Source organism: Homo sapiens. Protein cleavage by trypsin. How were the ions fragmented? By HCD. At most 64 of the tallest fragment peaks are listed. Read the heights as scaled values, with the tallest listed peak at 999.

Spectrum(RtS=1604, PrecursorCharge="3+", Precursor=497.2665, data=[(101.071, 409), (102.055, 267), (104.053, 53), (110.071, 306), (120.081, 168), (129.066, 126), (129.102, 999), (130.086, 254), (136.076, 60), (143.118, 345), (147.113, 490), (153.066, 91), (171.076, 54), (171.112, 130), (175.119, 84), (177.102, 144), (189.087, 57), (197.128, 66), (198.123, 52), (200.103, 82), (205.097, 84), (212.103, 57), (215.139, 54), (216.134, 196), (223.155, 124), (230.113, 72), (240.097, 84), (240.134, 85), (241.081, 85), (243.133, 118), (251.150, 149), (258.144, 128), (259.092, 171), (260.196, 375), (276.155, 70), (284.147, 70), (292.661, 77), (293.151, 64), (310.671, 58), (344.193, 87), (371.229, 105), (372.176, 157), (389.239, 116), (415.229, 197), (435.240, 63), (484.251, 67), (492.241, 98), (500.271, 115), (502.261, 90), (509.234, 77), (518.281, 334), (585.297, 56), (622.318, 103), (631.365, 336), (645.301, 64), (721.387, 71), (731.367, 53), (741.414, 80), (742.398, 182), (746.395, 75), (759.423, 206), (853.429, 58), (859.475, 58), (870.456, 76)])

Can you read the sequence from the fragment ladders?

For the precursor at m/z 497.2665 in charge state 3+, the neutral mass is 1488.778 Da.

The y series is read from the C-terminus and starts from water plus a proton (19.018):
y1 147.113: +128.095 = K
y2 260.196: +113.083 = L/I
y3 389.239: +129.043 = E
y4 518.281: +129.042 = E
y5 631.365: +113.084 = L/I
y6 759.423: +128.058 = Q
The whole peptide (MH+) lies 730.36 above the last y ion, matching a gap, not read here

b ladder from the N-terminus, baseline proton = 1.007:
b2 216.134: +215.127 = a gap that could be K + S
b3 344.193: +128.059 = Q
b4 415.229: +71.036 = A
b5 502.261: +87.032 = S
b7 731.367: +229.106 = a gap that could be Q + T

Result: <gap 215.127>QAS<gap 229.106>QLEELK, incomplete where a mass is shown. L = Leu or Ile.

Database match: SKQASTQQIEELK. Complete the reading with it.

215.127: SK, 215.127 by calculation
229.106: TQ, 229.106 by calculation
Total: 1488.778 Da calculated, 1488.778 Da from the precursor.

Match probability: 99%
Fragment matches: y1-H2O = 129.102 | y1 = 147.113 | Imm-Q = 101.071 | y2 = 260.196 | y5 = 631.365 | y4 = 518.281 | Imm-E = 102.055 | y1-NH3 = 130.086 | y6 = 759.423 | b4 = 415.229 | b2 = 216.134 | y6-NH3 = 742.398 | int IEE = 372.176 | y3 = 389.239 | y4-H2O = 500.271 | y3-H2O = 371.229 | b5 = 502.261 | b3 = 344.193 | y6-H2O = 741.414 | y7-NH3 = 870.456 | b5-H2O = 484.251 | b6-H2O++ = 293.151 | y7-H2O++ = 435.240 | b6-H2O = 585.297 | b7 = 731.367 | b2-H2O = 198.123